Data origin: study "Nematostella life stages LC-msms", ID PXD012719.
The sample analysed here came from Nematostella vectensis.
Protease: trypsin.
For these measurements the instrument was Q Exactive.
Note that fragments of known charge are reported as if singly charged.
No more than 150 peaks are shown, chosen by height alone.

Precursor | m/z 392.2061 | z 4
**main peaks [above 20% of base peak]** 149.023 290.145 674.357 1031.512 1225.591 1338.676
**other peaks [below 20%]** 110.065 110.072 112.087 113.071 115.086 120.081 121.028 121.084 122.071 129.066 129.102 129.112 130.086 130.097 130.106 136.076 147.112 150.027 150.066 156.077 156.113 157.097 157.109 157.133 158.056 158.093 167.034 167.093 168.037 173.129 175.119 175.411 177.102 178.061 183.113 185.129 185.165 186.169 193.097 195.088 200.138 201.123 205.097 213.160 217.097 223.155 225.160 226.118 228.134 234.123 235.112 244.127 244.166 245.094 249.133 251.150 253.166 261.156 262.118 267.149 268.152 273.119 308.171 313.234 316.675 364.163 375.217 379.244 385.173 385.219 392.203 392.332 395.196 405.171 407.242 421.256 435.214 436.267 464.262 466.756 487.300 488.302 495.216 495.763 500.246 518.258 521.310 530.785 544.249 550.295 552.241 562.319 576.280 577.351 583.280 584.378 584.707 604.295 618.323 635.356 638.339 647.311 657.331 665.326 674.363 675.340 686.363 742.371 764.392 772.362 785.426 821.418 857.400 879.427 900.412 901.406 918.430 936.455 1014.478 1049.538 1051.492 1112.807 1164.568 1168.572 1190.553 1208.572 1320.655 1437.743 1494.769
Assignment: AGVLGHLEDLRDDR 99%
Mods: none
Monoisotopic mass: 1564.7958 Da
Explained intensity: 72%
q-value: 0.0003
Protein: Myosin motor domain-containing protein (NEMVEDRAFT_v1g60683, A7RUF8)
Ion assignments: 110.072 H immonium; 112.087 R-NH3 immonium; 129.066 b2; 129.102 int GV-CO; 129.112 R immonium; 157.097 int GV; 157.109 y1-H2O; 158.093 y1-NH3; 167.093 int GH-CO; 175.119 y1; 185.165 int VL-CO; 186.169 int VL-CO isotope; 195.088 int GH; 200.138 a3; 213.160 int VL; 223.155 int HL-CO; 228.134 b3; 251.150 int HL; 268.152 b6²⁺; 273.119 y2-NH3; 290.145 y2; 308.171 int LGH; 385.219 int DLR; 392.203 precursor⁴⁺; 395.196 y6²⁺; 405.171 y3; 407.242 int VLGH; 421.256 int LGHL; 495.216 int HLED; 500.246 int DLRD; 544.249 y4-NH3; 576.280 y9-NH3²⁺; 604.295 y10-H2O²⁺; 657.331 y5-NH3; 674.357 y5; 772.362 y6-NH3; 900.412 y7-H2O; 918.430 y7; 1014.478 y8-NH3; 1031.512 y8; 1168.572 y9; 1208.572 y10-NH3; 1225.591 y10; 1320.655 y11-H2O; 1338.676 y11; 1437.743 y12; 1494.769 y13